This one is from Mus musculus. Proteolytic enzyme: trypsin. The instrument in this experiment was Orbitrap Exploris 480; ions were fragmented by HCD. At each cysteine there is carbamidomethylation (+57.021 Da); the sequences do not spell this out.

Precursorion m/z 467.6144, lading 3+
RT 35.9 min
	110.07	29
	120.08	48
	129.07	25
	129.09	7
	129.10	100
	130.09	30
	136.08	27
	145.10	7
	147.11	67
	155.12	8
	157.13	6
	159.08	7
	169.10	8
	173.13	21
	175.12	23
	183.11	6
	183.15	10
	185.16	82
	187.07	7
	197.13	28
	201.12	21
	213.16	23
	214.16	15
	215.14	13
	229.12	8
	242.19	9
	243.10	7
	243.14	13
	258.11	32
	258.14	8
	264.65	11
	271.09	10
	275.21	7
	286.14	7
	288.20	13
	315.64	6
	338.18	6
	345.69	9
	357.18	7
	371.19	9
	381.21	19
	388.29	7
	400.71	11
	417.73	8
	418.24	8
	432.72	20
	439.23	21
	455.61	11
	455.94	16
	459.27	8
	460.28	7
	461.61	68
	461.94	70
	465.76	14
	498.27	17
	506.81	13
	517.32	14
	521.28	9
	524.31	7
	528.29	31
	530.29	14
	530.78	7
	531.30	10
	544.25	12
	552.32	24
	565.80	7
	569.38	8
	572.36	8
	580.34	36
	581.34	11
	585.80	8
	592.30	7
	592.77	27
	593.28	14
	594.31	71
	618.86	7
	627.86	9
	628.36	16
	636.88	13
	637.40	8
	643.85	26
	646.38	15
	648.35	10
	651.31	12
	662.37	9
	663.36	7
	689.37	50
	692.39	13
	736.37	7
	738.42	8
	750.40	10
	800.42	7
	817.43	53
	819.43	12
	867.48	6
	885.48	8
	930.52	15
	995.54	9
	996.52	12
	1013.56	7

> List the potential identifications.
1. QLFRPIEELKK (prob. 99%)

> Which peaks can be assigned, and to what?
y1-H2O (129.10), precursor-NH3^3+ (461.94), precursor-H2O^3+ (461.61), y1 (147.11), imm F (120.08), y9^2+ (580.34), b4-NH3 (528.29), y1-NH3 (130.09), b8-H2O^2+ (498.27), y5-H2O (628.36), a2 (214.16), y5 (646.38), y8^2+ (506.81), y10^2+ (636.88), b8-NH3 (996.52), b4-NH3^2+ (264.65), b10^2+ (627.86), b8-H2O (995.54), b6-NH3 (738.42), b8 (1013.56), y2 (275.21), b10-H2O^2+ (618.86), y3 (388.29), b7-NH3 (867.48)
Further peaks fit a co-eluting peptide: IVGAEIQHITYR (3+, m/z 467.26): y1 (175.12), b2 (213.16), y2 (338.18), y3 (439.23), y4 (552.32), y5 (689.37), y6 (817.43), y7 (930.52)